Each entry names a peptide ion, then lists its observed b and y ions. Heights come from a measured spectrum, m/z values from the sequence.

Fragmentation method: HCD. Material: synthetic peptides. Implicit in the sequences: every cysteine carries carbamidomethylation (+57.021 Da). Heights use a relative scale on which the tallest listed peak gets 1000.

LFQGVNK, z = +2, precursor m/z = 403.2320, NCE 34
147.113 | 417 [y1],
261.156 | 1000 [y2],
261.160 | 1000 [b2],
346.690 | 29 [y6^2],
360.224 | 127 [y3],
417.246 | 607 [y4],
545.304 | 340 [y5],
545.308 | 340 [b5],
692.373 | 420 [y6]

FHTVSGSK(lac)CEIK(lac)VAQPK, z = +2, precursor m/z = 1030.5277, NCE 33
147.113 | 68 [y1],
244.166 | 520 [y2],
285.135 | 1000 [b2],
372.224 | 56 [y3],
386.182 | 357 [b3],
443.261 | 163 [y4],
485.251 | 33 [b4],
542.330 | 113 [y5],
572.283 | 45 [b5],
572.805 | 15 [y9^2],
629.304 | 13 [b6],
716.336 | 24 [b7],
742.446 | 103 [y6],
855.530 | 47 [y7],
908.949 | 10 [b15^2],
916.452 | 44 [b8],
984.572 | 26 [y8],
1488.773 | 33 [y12]

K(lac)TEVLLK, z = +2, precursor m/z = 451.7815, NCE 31
147.113 | 1000 [y1],
260.197 | 657 [y2],
301.200 | 4 [y5^2],
302.171 | 343 [b2],
322.187 | 22 [b5^2],
373.281 | 252 [y3],
431.214 | 244 [b3],
472.349 | 192 [y4],
530.282 | 262 [b4],
601.392 | 513 [y5],
643.366 | 108 [b5],
702.440 | 767 [y6],
756.450 | 43 [b6]

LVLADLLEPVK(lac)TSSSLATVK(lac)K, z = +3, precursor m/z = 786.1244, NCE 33
147.113 | 235 [y1],
213.160 | 802 [b2],
274.176 | 56 [y4^2],
326.244 | 232 [b3],
347.229 | 801 [y2],
397.281 | 50 [b4],
446.297 | 282 [y3],
512.308 | 298 [b5],
547.345 | 472 [y4],
618.382 | 651 [y5],
625.392 | 369 [b6],
731.466 | 279 [y6],
738.476 | 275 [b7],
745.427 | 241 [y13^2],
818.498 | 310 [y7],
867.519 | 370 [b8],
905.514 | 434 [b17^2],
905.530 | 434 [y8],
992.562 | 635 [y9],
1063.640 | 75 [b10],
1093.610 | 1000 [y10],
1293.726 | 363 [y11],
1489.847 | 276 [y13],
1618.890 | 54 [y14]

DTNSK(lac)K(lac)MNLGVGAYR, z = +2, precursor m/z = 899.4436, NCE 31
175.119 | 257 [y1],
217.082 | 154 [b2],
331.125 | 120 [b3],
338.182 | 163 [y2],
409.219 | 215 [y3],
418.157 | 199 [b4],
425.233 | 5 [y8^2],
466.241 | 884 [y4],
565.309 | 224 [y5],
618.273 | 78 [b5],
622.331 | 796 [y6],
690.869 | 80 [y11^2],
734.385 | 49 [y12^2],
735.415 | 258 [y7],
818.389 | 166 [b6],
849.458 | 672 [y8],
949.430 | 8 [b7],
980.498 | 1000 [y9],
1063.472 | 10 [b8],
1176.557 | 28 [b9],
1180.614 | 752 [y10],
1233.578 | 3 [b10],
1380.730 | 190 [y11],
1389.668 | 5 [b12],
1467.762 | 101 [y12]